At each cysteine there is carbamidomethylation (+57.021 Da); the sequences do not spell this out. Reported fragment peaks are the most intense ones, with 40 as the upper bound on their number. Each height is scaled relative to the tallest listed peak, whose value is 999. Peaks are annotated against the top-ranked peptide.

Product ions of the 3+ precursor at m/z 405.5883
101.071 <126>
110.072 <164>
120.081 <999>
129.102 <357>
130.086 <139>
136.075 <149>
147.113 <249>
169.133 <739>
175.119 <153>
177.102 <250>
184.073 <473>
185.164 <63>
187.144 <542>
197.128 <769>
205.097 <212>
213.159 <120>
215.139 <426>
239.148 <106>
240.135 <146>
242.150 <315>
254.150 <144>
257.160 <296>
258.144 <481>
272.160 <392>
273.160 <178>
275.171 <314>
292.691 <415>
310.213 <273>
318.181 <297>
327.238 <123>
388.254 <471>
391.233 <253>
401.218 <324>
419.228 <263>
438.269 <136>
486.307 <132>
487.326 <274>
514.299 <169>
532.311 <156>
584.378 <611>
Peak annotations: 147.113 is y1 +K | 275.171 is y2 +Q | 388.254 is y3 +I | 487.326 is y4 +V | 584.378 is y5 +P | 292.691 is y5(2+) | 215.139 is b2 +TL | 272.160 is b3 +G | 419.228 is b4 +F | 532.311 is b5 +L | 129.102 is y1-H2O | 130.086 is y1-NH3 | 257.160 is y2-H2O | 258.144 is y2-NH3 | 197.128 is b2-H2O | 254.150 is b3-H2O | 401.218 is b4-H2O | 514.299 is b5-H2O | 187.144 is a2 | 391.233 is a4 | 177.102 is int. GF-CO | 185.164 is int. LV-CO | 205.097 is int. GF | 213.159 is int. LV | 242.150 is int. IQ | 310.213 is int. LVP | 318.181 is int. LGF | 438.269 is int. PVIQ | 101.071 is imm(Q) | 120.081 is imm(F)
Shortlist:
1. TLGFLVPVIQK (99%)
Modifications: none
Intensity explained: 81%
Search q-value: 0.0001
Source protein: ATP-dependent RNA helicase cyt-19, mitochondrial (cyt-19, Q1K8F7)
Location: 126-136
Neutral mass: 1213.743 Da

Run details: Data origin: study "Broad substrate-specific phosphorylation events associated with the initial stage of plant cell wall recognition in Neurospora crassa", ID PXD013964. organism=Neurospora crassa. Experimental condition: strain: FGSC 2489; genotype: wild type; medium: Vogel's salts, pre-grown on 2% sucrose; treatment: glucomannodextrins; dose: 2 mM; time: 2 minute. The digest was prepared with trypsin. The instrument was Q Exactive.